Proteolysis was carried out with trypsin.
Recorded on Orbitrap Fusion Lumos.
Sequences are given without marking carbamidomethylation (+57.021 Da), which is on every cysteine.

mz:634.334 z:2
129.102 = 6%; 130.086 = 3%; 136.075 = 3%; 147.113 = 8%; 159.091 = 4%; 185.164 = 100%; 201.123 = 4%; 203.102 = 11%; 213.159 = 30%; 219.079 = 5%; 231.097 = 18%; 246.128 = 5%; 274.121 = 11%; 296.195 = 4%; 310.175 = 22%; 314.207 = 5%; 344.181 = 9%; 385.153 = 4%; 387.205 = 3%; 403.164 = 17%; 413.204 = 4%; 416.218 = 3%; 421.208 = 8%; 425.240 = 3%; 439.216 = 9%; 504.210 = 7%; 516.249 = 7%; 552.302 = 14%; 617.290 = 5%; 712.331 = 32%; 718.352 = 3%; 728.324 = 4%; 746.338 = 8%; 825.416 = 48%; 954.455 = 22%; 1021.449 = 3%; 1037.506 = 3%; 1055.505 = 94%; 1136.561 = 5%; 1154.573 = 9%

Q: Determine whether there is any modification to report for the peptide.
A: None.

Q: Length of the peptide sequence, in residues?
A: Peptide length = 10 residues.

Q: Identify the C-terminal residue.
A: Lysine, written K.

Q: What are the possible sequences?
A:
- LVTELCLEYK | 0.99

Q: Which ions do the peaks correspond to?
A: {"y1-H2O": 129.10, "y1-NH3": 130.09, "imm. Y": 136.08, "y1": 147.11, "a2": 185.16, "int(VT)": 201.12, "int(TE-CO)": 203.10, "b2": 213.16, "int(TE)": 231.10, "int(LC-CO)": 246.13, "int(LC)": 274.12, "b3-H2O": 296.20, "y2": 310.18, "b3": 314.21, "int(TEL)": 344.18, "int(ELC-H2O)": 385.15, "int(LCL)": 387.21, "int(ELC)": 403.16, "y3-H2O": 421.21, "b4-H2O": 425.24, "y3": 439.22, "int(TELC)": 504.21, "int(ELCL)": 516.25, "y4": 552.30, "y5": 712.33, "y6": 825.42, "y7": 954.46, "y8": 1055.51, "y9-H2O": 1136.56, "y9": 1154.57}

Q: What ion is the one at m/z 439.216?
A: The peak at m/z 439.216 is y3: the last 3 residues (EYK), charge 1+.

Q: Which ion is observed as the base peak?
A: m/z 185.164 = a2; the first 2 residues (LV), charge 1+, minus CO.

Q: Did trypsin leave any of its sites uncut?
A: Missed sites: 0.